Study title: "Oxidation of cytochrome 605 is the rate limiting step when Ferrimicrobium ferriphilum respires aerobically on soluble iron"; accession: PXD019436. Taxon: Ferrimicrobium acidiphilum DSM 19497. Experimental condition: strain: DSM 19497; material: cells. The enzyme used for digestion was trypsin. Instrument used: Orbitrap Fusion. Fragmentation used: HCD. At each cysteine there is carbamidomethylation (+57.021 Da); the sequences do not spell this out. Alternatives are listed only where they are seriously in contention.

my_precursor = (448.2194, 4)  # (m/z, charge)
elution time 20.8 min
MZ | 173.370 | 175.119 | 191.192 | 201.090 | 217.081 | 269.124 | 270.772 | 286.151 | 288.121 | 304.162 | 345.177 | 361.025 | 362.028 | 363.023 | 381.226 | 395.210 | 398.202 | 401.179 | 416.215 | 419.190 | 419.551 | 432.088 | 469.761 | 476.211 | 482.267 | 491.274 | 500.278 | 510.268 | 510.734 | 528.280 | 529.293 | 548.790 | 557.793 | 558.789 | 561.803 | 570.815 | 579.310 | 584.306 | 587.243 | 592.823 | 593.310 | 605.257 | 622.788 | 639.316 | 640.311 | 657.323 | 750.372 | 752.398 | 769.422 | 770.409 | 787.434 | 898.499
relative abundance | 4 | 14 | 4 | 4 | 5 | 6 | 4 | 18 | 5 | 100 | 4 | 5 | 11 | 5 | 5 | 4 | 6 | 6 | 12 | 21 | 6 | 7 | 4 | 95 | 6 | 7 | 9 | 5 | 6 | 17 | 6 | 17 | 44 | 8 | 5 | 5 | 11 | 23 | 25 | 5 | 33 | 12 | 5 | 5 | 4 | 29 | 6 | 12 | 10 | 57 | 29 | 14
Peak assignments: {"y1": 175.119, "y2": 304.162, "y3": 419.190, "y4": 476.211, "y5": 605.257, "y9^2+": 510.734, "b2": 286.151, "b4": 528.280, "b5": 657.323, "b6": 770.409, "b7": 898.499, "b8^2+": 500.278, "b9^2+": 557.793, "b10^2+": 593.310, "y3-18": 401.179, "y3-18^2+": 201.090, "y5-18": 587.243, "y11-18^2+": 622.788, "b2-17": 269.124, "b3-18": 381.226, "b4-18": 510.268, "b5-18": 639.316, "b6-18": 752.398, "b8-18^2+": 491.274, "b9-18^2+": 548.790, "b10-18^2+": 584.306, "internal TD": 217.081, "internal TDA": 288.121, "internal KTD": 345.177, "internal KTDA": 416.215}
Peptide: ERLEQ(+0.98)LKTDAEGDER (confidence 99%)
PTMs: deamidation on Q5
Elemental formula: C72H120N22O31
Monoisotopic mass: 1788.8490 Da
Error: -0.3 ppm
Explained intensity: 80%
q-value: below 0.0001
Protein match: Chaperone protein ClpB (clpB, A0A0D8FVV8)
Position in protein: 465-479
Precursor neutral mass: 1788.848 Da
Residues the ladder does not order: E1-R2, L3-E4